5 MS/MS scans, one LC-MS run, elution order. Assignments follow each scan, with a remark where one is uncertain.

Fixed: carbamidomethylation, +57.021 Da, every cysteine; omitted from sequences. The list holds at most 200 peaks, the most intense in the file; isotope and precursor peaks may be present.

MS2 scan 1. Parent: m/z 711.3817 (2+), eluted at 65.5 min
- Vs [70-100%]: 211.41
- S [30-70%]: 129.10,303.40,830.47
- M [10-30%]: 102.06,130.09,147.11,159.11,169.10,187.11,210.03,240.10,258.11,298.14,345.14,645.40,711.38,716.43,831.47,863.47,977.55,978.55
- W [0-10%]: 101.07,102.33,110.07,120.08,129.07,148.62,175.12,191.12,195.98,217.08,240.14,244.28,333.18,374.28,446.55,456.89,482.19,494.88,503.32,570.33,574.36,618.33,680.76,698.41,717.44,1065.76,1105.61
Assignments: {"147.11": "y1 +K", "374.28": "y3 +KV", "503.32": "y4 +E", "574.36": "y5 +A", "645.40": "y6 +A", "716.43": "y7 +A", "830.47": "y8 +N", "977.55": "y9 +F", "1105.61": "y10 +Q", "187.11": "b2 +VS", "129.10": "y1-H2O", "130.09": "y1-NH3", "169.10": "b2-H2O", "298.14": "b3-H2O", "159.11": "a2", "345.14": "SEQ internal", "101.07": "imm. Q", "102.06": "imm. E", "120.08": "imm. F", "717.44": "y7 isotope", "831.47": "y8 isotope"}
Suggested sequence: VSEQFNAAAEKVK as its M+1 isotope [99%]

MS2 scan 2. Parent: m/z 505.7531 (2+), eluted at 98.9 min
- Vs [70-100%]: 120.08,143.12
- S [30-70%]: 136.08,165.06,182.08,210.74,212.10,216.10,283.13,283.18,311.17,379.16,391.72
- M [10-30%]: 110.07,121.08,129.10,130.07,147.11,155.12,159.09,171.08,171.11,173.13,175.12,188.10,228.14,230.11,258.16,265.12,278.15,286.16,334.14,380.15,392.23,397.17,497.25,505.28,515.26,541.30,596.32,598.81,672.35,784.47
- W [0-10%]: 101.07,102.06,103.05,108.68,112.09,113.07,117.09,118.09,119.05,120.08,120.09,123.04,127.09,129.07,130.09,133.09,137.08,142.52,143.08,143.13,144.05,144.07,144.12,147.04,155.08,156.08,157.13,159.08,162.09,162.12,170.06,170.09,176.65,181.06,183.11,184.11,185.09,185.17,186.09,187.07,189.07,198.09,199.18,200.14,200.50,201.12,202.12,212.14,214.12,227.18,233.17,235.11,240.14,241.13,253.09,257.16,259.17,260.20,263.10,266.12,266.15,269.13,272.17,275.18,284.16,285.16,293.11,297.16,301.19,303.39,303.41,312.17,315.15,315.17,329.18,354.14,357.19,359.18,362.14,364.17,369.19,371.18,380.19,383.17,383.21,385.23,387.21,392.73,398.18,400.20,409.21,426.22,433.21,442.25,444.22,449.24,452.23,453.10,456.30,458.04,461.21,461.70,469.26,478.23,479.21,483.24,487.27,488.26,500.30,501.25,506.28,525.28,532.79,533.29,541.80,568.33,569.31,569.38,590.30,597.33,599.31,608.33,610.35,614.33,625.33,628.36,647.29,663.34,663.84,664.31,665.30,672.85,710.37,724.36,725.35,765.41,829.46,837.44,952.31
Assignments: {"182.08": "y1 +Y", "283.13": "y2 +T", "397.17": "y3 +N", "129.07": "b2 +AG", "230.11": "b3 +T", "329.18": "b4 +V", "515.26": "b5 +W", "614.33": "b6 +V", "265.12": "y2-H2O", "379.16": "y3-H2O", "380.15": "y3-NH3", "478.23": "y4-H2O", "479.21": "y4-NH3", "664.31": "y5-H2O", "665.30": "y5-NH3", "212.10": "b3-H2O", "311.17": "b4-H2O", "497.25": "b5-H2O", "596.32": "b6-H2O", "710.37": "b7-H2O", "101.07": "a2", "202.12": "a3", "301.19": "a4", "487.27": "a5", "297.16": "VNT-H2O internal", "315.17": "VNT internal", "369.19": "TVW-H2O internal", "385.23": "VWV internal", "387.21": "TVW internal", "400.20": "WVN internal", "444.22": "GTVW internal", "501.25": "WVNT internal", "136.08": "imm. Y", "159.09": "imm. W", "137.08": "imm. Y isotope", "266.12": "y2-H2O isotope", "312.17": "b4-H2O isotope", "597.33": "b6-H2O isotope"}
Suggested sequence: AGTVWVNTY [99%]

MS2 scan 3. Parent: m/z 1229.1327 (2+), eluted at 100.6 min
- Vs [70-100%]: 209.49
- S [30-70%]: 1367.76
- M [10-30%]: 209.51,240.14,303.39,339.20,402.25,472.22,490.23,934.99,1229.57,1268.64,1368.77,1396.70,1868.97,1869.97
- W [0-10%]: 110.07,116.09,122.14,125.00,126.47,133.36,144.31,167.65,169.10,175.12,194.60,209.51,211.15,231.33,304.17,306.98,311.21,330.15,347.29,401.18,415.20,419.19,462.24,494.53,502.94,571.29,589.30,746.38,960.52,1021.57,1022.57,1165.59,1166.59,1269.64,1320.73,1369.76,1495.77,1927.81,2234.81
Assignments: {"175.12": "y1 +R", "402.25": "y3 +VQ", "746.38": "y7", "960.52": "y9 +TI", "1268.64": "y13", "1396.70": "y14 +Q", "1495.77": "y15 +V", "1868.97": "y18 +PIY", "934.99": "y18^2", "419.19": "b4", "490.23": "b5 +A", "589.30": "b6 +V", "330.15": "b3-H2O", "401.18": "b4-H2O", "472.22": "b5-H2O", "571.29": "b6-H2O", "462.24": "a5", "240.14": "PAA internal", "339.20": "PAAV internal", "110.07": "imm. H", "1269.64": "y13 isotope", "1869.97": "y18 isotope"}
Suggested sequence: SYPAAVPIYVQGGGHTISAADVQR [90%]

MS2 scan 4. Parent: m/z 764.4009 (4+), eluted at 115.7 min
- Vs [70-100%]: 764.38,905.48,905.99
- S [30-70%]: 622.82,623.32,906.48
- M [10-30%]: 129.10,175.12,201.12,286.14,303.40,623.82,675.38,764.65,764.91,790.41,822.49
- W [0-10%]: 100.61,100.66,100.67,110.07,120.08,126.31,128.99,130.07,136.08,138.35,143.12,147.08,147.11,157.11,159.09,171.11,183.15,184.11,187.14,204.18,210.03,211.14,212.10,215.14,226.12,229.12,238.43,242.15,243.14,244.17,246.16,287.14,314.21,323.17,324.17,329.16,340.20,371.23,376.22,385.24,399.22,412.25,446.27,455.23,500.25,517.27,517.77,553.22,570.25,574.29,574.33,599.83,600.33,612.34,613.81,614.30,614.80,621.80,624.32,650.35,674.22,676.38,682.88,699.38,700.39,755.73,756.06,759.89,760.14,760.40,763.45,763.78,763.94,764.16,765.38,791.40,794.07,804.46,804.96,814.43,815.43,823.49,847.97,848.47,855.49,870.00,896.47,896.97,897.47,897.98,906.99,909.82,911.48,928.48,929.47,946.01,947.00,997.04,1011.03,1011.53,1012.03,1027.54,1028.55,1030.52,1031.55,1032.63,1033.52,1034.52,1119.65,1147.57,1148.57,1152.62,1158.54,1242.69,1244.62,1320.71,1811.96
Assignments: {"175.12": "y1 +R", "246.16": "y2 +A", "446.27": "y4 +SL", "574.33": "y5 +Q", "675.38": "y6 +T", "790.41": "y7 +D", "1033.52": "y9 +KD", "517.27": "y9^2", "1147.57": "y10 +N", "574.29": "y10^2", "1244.62": "y11 +P", "622.82": "y11^2", "329.16": "b3 +RGD", "699.38": "b7", "804.46": "b15^2", "847.97": "b16^2 +S", "905.48": "b17^2 +D", "1011.03": "b19^2 +PN", "157.11": "y1-H2O", "613.81": "y11-H2O^2", "614.30": "y11-NH3^2", "896.47": "b17-H2O^2", "896.97": "b17-NH3^2", "759.89": "p-NH3^4", "764.16": "p^4", "340.20": "PNK internal", "371.23": "VLSA internal", "455.23": "DPNK internal", "570.25": "PNKDD internal", "159.09": "imm. W", "517.77": "y9^2 isotope", "614.80": "y11-NH3^2 isotope", "623.32": "y11^2 isotope", "623.82": "y11^2 2nd isotope", "624.32": "y11^2 3rd isotope", "676.38": "y6 isotope", "700.39": "b7 isotope", "760.14": "p-NH3^4 isotope", "760.40": "p-NH3^4 2nd isotope", "804.96": "b15^2 isotope", "848.47": "b16^2 isotope", "897.47": "b17-NH3^2 isotope", "897.98": "b17-NH3^2 2nd isotope", "1011.53": "b19^2 isotope", "1012.03": "b19^2 2nd isotope", "1034.52": "y9 isotope", "1148.57": "y10 isotope"}
Suggested sequence: RGDVLSAWSGIRPLVSDPNKDDTQSLAR as its M+1 isotope [40%]

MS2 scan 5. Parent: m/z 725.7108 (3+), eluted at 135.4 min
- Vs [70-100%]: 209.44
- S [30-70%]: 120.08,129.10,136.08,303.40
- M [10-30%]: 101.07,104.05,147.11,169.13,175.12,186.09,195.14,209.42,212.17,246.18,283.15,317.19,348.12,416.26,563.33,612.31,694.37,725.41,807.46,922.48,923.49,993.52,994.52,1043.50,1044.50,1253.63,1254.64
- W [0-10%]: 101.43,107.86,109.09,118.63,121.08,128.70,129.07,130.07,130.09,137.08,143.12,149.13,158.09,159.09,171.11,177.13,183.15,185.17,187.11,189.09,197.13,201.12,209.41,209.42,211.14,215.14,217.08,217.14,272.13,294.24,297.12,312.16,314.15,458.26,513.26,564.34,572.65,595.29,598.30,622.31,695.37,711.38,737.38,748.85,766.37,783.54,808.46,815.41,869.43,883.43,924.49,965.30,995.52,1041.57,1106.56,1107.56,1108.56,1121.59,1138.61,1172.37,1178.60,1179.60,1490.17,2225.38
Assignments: {"175.12": "y1 +R", "317.19": "y3 +AA", "416.26": "y4 +V", "563.33": "y5 +F", "694.37": "y6 +M", "807.46": "y7 +L", "922.48": "y8 +D", "993.52": "y9 +A", "1121.59": "y10 +Q", "1178.60": "y11 +G", "186.09": "b2 +NA", "314.15": "b3 +Q", "612.31": "b6 +GQI", "711.38": "b7 +V", "883.43": "b9 +GD", "297.12": "b3-NH3", "595.29": "b6-NH3", "158.09": "a2", "272.13": "VGD internal", "101.07": "imm. Q", "104.05": "imm. M", "120.08": "imm. F", "121.08": "imm. F isotope", "564.34": "y5 isotope", "695.37": "y6 isotope", "808.46": "y7 isotope", "923.49": "y8 isotope", "924.49": "y8 2nd isotope", "994.52": "y9 isotope", "995.52": "y9 2nd isotope", "1179.60": "y11 isotope"}
Suggested sequence: NAQGQIVGDLGQADLMFVAAR as its M+1 isotope [99%]

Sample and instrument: Taxonomy: Drosophila melanogaster. Cleaved with trypsin. The peptide ions were fragmented by HCD.